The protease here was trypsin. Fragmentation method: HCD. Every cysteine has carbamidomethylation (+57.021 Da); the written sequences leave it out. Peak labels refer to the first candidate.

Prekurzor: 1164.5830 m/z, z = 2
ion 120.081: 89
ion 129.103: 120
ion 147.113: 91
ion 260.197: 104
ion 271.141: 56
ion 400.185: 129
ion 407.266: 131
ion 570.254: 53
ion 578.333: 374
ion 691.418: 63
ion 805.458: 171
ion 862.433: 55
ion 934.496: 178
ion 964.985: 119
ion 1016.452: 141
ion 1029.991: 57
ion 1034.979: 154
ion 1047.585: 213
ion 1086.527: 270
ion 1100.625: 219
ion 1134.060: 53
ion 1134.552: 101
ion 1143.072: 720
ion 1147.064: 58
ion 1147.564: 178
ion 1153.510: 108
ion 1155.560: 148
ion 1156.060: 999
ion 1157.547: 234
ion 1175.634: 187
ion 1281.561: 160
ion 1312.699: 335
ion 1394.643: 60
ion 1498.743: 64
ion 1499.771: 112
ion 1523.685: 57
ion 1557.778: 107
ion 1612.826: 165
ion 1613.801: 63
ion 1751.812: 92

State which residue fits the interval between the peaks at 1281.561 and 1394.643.
Subtraction gives 113.082, which matches the residue mass of leucine or isoleucine (L/I) (113.084).

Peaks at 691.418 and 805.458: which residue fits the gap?
For a gap of 114.040, the match is asparagine (N), with residue mass 114.043.

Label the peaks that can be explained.
147.11 = y1 | 260.20 = y2 | 407.27 = y3 | 578.33 = y5 | 691.42 = y6 | 805.46 = y7 | 934.50 = y8 | 1047.59 = y9 | 1175.63 = y10 | 1312.70 = y11 | 1612.83 = y13 | 964.99 = y16^2+ | 1086.53 = y18^2+ | 271.14 = b2 | 400.19 = b3 | 1016.45 = b8 | 1153.51 = b9 | 1281.56 = b10 | 1394.64 = b11 | 1523.69 = b12 | 1034.98 = b17^2+ | 862.43 = y14-NH3^2+ | 570.25 = b5-H2O | 129.10 = a1 | 1155.56 = parent-H2O^2+ | 1156.06 = parent-NH3^2+ | 120.08 = F immonium

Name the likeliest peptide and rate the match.
(+43.01)-INESTQNWHQLENIGNFIK, 90%

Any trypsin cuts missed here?
The peptide contains none.

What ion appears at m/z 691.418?
m/z 691.418: y6, the last 6 residues (IGNFIK), charge 1+.

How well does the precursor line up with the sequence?
By calculation the m/z is 1164.5720, which means an error of +9.4 ppm.

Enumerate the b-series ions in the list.
b2, b3, b8, b9, b10, b11, b12 and b17.